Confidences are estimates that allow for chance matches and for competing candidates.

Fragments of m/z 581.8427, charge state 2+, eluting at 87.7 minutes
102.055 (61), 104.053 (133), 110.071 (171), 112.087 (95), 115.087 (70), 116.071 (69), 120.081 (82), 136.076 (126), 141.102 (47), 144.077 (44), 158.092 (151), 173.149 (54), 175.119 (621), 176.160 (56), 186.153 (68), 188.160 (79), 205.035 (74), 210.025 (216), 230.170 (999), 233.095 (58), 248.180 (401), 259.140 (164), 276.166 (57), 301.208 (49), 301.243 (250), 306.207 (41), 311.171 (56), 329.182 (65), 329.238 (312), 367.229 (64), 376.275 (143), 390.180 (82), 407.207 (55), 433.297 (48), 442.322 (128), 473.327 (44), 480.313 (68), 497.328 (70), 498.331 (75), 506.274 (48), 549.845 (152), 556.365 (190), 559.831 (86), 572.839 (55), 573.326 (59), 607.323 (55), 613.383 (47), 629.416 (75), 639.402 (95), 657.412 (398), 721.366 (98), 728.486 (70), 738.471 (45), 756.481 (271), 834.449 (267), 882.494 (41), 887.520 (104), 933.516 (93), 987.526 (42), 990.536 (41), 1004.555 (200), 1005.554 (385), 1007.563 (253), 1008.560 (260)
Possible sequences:
1) (tmt)-VLNTVMTR (0.99)
Modified residues: a TMT 6/10/11-plex tag on the N-terminus
Formula: C47[13C]4H92N13[15N]O14S
Monoisotopic mass: 1161.6743 Da
Mass error: -2.9 ppm
Cleavages seen: 7 of 7
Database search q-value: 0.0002
Observed mass: 1161.671 Da
Residues whose order the peaks leave open: none
Assignments: y1 (175.12), y2 (276.17), y3 (407.21), y4 (506.27), y5 (607.32), y6 (721.37), y7 (834.45), b1 (329.24), b2 (442.32), b3 (556.37), b4 (657.41), b5 (756.48), b6 (887.52), y1-NH3 (158.09), y2-NH3 (259.14), y3-NH3 (390.18), b4-H2O (639.40), b5-H2O (738.47), a1 (301.24), a4 (629.42), a5 (728.49), precursor-H2O^2 (572.84), precursor-NH3^2 (573.33), int. MT (233.10), int. LNT-H2O (311.17), int. LNT (329.18), M immonium (104.05), R-NH3 immonium (112.09), whole tag (230.17)

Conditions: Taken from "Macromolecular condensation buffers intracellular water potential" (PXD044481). The origin of the sample is Mus musculus. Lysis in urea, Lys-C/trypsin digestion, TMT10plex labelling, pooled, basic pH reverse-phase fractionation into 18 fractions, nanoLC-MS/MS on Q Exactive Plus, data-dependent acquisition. Sample details: material: primary lung fibroblasts; tmt channels: control, hypoosmotic, hyperosmotic, low temperature, high temperature (duplicates) mixed in one run. Proteolytic enzyme: trypsin. Frag. method: HCD.